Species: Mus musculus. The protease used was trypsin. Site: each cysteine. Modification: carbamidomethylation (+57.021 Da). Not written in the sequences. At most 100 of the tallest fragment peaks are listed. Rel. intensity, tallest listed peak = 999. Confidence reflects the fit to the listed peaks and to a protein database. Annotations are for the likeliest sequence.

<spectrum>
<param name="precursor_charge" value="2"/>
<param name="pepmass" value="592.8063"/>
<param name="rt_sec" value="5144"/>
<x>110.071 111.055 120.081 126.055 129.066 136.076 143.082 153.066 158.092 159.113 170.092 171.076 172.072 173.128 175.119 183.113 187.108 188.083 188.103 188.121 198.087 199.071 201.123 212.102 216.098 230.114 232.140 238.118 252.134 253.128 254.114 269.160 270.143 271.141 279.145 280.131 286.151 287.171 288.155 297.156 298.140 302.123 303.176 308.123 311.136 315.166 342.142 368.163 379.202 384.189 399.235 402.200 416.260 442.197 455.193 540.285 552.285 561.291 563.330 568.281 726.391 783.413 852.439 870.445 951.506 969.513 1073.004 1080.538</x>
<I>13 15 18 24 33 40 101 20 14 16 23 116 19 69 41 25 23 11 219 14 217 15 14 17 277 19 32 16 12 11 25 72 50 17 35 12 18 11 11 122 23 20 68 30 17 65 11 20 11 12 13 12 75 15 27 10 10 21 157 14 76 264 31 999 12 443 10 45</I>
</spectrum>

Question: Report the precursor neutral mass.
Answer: Result 1183.598 Da; calc: (m/z − 1.00728) × 2.

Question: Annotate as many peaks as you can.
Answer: 120.081 imm. F, 129.066 int(AG), 136.076 imm. Y, 158.092 y1-NH3+, 159.113 int(VS-CO), 173.128 int(TV-CO), 175.119 y1+, 183.113 int(TV-H2O), 187.108 int(VS), 188.103 a2+, 198.087 b2-H2O+, 199.071 b2-NH3+, 201.123 int(TV), 216.098 b2+, 232.140 y2+, 270.143 int(TVS-H2O), 286.151 y3-NH3+, 287.171 a3+, 288.155 int(TVS), 297.156 b3-H2O+, 298.140 b3-NH3+, 303.176 y3+, 308.123 int(SGY), 311.136 int(YF), 315.166 b3+, 368.163 int(GYF), 384.189 b4-H2O+, 399.235 y4-NH3+, 402.200 b4+, 416.260 y4+, 442.197 b5-NH3+, 455.193 int(SGYF), 563.330 y5+, 726.391 y6+, 783.413 y7+, 852.439 y8-H2O+, 870.445 y8+, 951.506 y9-H2O+, 969.513 y9+

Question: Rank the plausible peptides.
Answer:
1) NTVSGYFLAGR - 99%

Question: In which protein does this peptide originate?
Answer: Sodium/mannose cotransporter SLC5A10 (Slc5a10, Q5SWY8), residues 45 to 55.

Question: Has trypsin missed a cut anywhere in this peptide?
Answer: No, none.